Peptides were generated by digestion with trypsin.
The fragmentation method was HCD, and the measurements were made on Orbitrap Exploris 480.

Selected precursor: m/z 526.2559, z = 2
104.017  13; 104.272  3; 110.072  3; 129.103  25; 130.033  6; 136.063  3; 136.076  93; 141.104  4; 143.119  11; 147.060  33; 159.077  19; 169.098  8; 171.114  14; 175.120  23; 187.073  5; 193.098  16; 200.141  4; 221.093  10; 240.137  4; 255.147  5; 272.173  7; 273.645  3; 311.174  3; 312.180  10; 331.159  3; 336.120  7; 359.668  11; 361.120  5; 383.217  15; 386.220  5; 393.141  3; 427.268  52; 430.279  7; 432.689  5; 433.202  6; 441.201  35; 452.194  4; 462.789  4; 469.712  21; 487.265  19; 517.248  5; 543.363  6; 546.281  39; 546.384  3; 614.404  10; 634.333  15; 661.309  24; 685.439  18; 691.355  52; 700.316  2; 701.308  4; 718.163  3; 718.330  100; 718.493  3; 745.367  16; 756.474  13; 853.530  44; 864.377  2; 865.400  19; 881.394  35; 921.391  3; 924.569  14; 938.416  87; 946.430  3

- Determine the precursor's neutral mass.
  Take the m/z, subtract 1.00728, multiply what remains by 2, and you get 1050.497 Da.

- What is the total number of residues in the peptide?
  It contains 9 residues.

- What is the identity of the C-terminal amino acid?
  R = arginine.

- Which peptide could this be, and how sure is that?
  LGYGDYAHR (confidence 99%)

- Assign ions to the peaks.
  110.072 is imm(H), 136.076 is imm(Y), 143.119 is a2, 171.114 is b2, 175.120 is y1, 193.098 is internal GY-CO, 221.093 is internal GY, 273.645 is y4++, 312.180 is y2, 331.159 is y5++, 336.120 is internal YGD, 359.668 is y6++, 383.217 is y3, 393.141 is internal GYGD, 432.689 is y7-NH3++, 441.201 is y7++, 469.712 is y8++, 517.248 is precursor-H2O++, 546.281 is y4, 661.309 is y5, 700.316 is y6-H2O, 701.308 is y6-NH3, 718.330 is y6, 881.394 is y7, 921.391 is y8-NH3, 938.416 is y8
Probable co-eluting peptide: KAPAAALGVVR, 2+, precursor 526.84. Ions: 200.141 is b2, 430.279 is y4, 543.363 is y5, 614.404 is y6, 685.439 is y7, 756.474 is y8, 853.530 is y9, 924.569 is y10